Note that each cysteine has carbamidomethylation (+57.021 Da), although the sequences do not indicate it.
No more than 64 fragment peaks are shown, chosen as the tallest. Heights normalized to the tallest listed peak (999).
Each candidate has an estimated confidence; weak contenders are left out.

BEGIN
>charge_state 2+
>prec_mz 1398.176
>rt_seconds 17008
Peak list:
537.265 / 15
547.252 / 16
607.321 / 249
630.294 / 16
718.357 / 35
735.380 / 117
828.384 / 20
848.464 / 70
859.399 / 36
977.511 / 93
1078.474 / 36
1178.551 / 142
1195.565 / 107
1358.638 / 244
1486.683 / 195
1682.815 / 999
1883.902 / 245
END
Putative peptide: ASYSGVSLFSNPVQYW[Dioxidation]EIQPSTFR
ID confidence: 0.40
Also possible: none
Assigned peaks: 547.252 b6-H2O; 607.321 y5; 718.357 y6-NH3; 735.380 y6; 848.464 y7; 977.511 y8; 1178.551 y9-NH3; 1195.565 y9; 1358.638 y10; 1486.683 y11; 1682.815 y13; 1883.902 y15

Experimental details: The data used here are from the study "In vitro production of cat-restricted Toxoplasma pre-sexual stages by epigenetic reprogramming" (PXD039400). Organisms in this study: Homo sapiens and Toxoplasma gondii RH. Sample details: strain: RH AP2XII-1 mAID / AP2XI-2 mAID; material: infected human foreskin fibroblast cells; genotype: AP2XII-1 and AP2XI-2 conditional double knockdown (auxin-inducible degron); treatment: indole-3-acetic acid (AP2 depletion); time: 48 h; medium: DMEM with 10% fetal bovine serum. The peptides result from digestion with trypsin. Instrument used: Q Exactive HF.